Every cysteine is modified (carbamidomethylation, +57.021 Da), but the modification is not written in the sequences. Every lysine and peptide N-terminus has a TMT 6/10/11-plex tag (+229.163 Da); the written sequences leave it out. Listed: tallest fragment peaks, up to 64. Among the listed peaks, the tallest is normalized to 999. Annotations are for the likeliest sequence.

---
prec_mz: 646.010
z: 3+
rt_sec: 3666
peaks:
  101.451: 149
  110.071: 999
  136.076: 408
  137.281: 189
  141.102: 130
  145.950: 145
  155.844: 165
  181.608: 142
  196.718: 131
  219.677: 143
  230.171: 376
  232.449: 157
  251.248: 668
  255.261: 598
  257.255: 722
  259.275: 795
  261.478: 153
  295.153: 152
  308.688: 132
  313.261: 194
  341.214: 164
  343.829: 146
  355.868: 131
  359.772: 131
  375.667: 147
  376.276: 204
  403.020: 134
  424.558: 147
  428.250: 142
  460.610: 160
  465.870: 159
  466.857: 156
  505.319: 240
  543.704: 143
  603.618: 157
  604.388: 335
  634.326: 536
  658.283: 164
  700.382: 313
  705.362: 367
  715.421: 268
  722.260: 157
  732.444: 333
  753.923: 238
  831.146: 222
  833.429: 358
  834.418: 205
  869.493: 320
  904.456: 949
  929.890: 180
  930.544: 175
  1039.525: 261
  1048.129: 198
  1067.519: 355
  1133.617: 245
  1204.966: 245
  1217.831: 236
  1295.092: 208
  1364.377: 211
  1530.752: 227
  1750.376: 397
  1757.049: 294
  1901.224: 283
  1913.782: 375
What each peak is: {"110.071": "immonium H", "136.076": "immonium Y", "230.171": "tag ion", "376.276": "y1", "505.319": "y2", "604.388": "y3", "634.326": "b4", "705.362": "b5", "715.421": "y4-NH3", "732.444": "y4", "833.429": "b6", "904.456": "b7", "1039.525": "a8", "1067.519": "b8"}
Match: STTDAQAYHQVEK
Match confidence: confident
Other candidates: n/a
Theoretical neutral mass: 1935.0104 Da; Intensity explained: 34%; Bond coverage: 9 of 12; Taxon: Mytilus galloprovincialis; Measured neutral mass: 1935.008 Da

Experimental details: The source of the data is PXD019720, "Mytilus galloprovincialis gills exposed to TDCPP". The origin of the sample is Mytilus galloprovincialis. The digestion used trypsin. Instrument = LTQ Orbitrap Elite.